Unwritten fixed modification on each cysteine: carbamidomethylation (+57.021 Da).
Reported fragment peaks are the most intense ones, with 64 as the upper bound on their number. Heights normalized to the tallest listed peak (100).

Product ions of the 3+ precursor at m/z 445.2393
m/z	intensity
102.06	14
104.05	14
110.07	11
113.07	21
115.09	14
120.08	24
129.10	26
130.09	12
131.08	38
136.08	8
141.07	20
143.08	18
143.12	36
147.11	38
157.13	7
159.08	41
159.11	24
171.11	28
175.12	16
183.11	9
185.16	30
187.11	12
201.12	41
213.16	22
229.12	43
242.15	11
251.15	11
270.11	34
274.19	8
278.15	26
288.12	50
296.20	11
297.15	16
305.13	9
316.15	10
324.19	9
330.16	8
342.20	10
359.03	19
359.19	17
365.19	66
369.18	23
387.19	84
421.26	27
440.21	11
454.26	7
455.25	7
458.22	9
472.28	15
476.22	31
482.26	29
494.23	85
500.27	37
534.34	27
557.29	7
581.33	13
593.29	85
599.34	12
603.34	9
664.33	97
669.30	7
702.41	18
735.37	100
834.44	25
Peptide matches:
1) GTEVIVAAVESMK - 0.99
PTMs: none
Elemental formula: C57H100N14O20S
Mass error: +0.1 ppm
Share of listed intensity explained: 81%
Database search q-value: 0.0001
Source protein: Mitochondrial enolase superfamily member 1 (PSYICH_LOCUS1405, A0A9P0G2T3)
Protein's organism: Psylliodes chrysocephalus
Measured neutral mass: 1332.696 Da
Order taken from the database: G1-T2
Annotation: imm. E at 102.06; imm. M at 104.05; int AA-CO at 115.09; y1-H2O at 129.10; y1-NH3 at 130.09; a2 at 131.08; b2-H2O at 141.07; int AA at 143.08; int VA-CO at 143.12; y1 at 147.11; b2 at 159.08; int VA at 171.11; int VI-CO at 185.16; int EV-CO at 201.12; int VI at 213.16; int EV at 229.12; int VAA at 242.15; b3-H2O at 270.11; y2 at 278.15; b3 at 288.12; y5^2+ at 297.15; int VES at 316.15; int EVI-H2O at 324.19; int TEV at 330.16; int EVI at 342.20; a4 at 359.19; y3 at 365.19; b4-H2O at 369.18; b4 at 387.19; a5 at 472.28; y4-H2O at 476.22; b5-H2O at 482.26; y4 at 494.23; b5 at 500.27; b6-H2O at 581.33; y5 at 593.29; b6 at 599.34; y6 at 664.33; y7 at 735.37; y8 at 834.44

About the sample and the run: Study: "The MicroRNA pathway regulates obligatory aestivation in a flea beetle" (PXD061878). The origin of the sample is Psylliodes chrysocephalus. Conditions of this sample: material: whole body, adult females (pool of 4). The protease here was trypsin. Acquisition: HCD on Q Exactive.